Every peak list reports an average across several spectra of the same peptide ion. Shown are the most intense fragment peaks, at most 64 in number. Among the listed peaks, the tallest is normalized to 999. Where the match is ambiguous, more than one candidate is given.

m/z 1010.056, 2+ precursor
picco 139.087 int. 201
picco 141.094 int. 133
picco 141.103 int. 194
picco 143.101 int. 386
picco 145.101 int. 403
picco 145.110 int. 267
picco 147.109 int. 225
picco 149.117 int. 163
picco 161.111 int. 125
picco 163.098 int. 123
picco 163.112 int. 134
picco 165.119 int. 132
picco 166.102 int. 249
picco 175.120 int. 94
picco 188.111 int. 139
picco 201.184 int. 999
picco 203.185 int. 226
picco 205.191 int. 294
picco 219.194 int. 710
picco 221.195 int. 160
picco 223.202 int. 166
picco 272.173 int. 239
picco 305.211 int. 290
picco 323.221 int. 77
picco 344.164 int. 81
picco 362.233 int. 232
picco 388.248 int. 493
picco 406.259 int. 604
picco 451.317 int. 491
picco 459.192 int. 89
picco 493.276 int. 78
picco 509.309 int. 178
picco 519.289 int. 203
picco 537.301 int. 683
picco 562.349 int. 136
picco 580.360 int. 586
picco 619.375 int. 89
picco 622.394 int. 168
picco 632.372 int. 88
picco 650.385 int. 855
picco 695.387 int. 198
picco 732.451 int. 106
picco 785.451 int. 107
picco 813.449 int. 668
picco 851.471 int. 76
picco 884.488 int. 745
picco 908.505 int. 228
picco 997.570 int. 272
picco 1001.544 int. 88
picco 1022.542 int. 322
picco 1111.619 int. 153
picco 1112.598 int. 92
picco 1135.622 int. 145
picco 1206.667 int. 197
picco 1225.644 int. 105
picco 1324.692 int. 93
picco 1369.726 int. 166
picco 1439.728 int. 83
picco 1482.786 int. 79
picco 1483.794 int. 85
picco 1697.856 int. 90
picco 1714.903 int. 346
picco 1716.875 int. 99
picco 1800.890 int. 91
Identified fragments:
451.317,y1
580.360,y2
695.387,y3
851.471,y5
908.505,y6
1022.542,y7
1135.622,y8
1206.667,y9
1369.726,y10
1482.786,y11
406.259,b1
537.301,b2
650.385,b3
813.449,b4
884.488,b5
997.570,b6
1111.619,b7
1225.644,b9
1439.728,b11
562.349,y2-H2O
519.289,b2-H2O
632.372,b3-H2O
509.309,a2
622.394,a3
785.451,a4
1001.544,p-NH3^2
305.211,intact tag
1483.794,y11 M+1
Peptide call: (itraq8)-TMLYAINGGVDEK(itraq8) (prob. 0.99)
Modified residues: an iTRAQ 8-plex tag on the N-terminus and an iTRAQ 8-plex tag on K13; Explained intensity: 51%; Cleavages seen: 12 of 12; Protein match: Formate acetyltransferase 1 (pflB, P09373); Protein positions: 442-454

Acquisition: Sample: Escherichia coli. The data were collected using HCD fragmentation.